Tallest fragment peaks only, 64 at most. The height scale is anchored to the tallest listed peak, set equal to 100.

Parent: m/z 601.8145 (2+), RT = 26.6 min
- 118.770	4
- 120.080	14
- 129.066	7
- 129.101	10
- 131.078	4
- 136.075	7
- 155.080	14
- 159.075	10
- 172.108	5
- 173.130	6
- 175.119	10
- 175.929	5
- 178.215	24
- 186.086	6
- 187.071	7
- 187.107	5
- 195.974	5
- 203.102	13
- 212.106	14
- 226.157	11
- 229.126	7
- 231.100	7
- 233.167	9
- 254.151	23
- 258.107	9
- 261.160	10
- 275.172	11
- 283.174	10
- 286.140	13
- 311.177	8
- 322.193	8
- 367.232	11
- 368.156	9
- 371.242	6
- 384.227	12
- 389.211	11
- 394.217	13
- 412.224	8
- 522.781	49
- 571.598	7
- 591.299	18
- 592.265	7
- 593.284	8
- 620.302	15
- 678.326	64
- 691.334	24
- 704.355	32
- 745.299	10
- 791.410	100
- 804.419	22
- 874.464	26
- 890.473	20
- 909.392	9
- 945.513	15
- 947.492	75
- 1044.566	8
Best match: TGPGVLSMANAGK
Confidence: firm, 99%
Modifications: none
Explained intensity: 52%
Observed mass: 1201.614 Da
Peptide ends: one end was not made by the enzyme
Residues the ladder does not order: T1-G2, M8-A9, A11-K13
Peak labels: y3 (275.172) | y4 (389.211) | y6 (591.299) | y7 (678.326) | y8 (791.410) | y9 (890.473) | y10 (947.492) | y11 (1044.566) | y11^2 (522.781) | b2 (159.075) | b5 (412.224) | y1-18 (129.101) | y2-17 (187.107) | a5 (384.227) | internal-AG (129.066) | internal-GP (155.080) | internal-PGV (254.151) | internal-PGVL (367.232)

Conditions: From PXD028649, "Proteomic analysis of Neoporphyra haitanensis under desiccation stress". Sampled organism(s): Pyropia haitanensis. Freeze-dried thalli lysed in SDT buffer, acetone-precipitated, trypsin-digested, desalted; peptides fractionated and analysed by nano-LC (Easy-nLC 1200, PepMap C18) MS/MS on an Orbitrap Fusion Lumos; label-free quantification. Experimental condition: material: thalli; treatment: desiccation to 5% relative water content. Digestion of the proteins employed trypsin. Fragmentation by HCD; spectra measured on Orbitrap Fusion Lumos.